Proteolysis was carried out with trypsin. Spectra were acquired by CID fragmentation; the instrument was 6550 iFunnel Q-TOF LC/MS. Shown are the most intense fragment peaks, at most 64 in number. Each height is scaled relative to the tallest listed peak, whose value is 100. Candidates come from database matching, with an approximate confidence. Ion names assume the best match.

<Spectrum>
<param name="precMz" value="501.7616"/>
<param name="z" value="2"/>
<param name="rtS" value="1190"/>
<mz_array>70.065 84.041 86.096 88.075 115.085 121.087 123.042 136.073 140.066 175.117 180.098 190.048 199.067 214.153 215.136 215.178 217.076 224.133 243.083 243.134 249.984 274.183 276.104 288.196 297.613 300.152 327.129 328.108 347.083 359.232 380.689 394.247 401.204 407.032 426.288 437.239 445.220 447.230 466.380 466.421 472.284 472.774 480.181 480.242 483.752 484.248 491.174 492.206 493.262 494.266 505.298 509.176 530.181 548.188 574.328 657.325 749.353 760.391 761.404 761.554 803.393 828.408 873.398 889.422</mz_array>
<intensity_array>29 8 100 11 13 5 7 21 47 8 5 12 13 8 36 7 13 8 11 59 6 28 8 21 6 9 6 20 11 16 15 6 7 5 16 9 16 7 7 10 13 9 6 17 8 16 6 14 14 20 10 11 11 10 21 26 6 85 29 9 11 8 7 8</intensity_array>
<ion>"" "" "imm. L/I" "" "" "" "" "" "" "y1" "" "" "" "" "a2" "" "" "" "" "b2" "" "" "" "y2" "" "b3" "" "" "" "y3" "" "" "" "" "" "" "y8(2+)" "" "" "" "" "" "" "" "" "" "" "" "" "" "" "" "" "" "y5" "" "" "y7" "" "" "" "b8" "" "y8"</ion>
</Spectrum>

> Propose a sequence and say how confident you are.
LEGETNALR (high, 90%)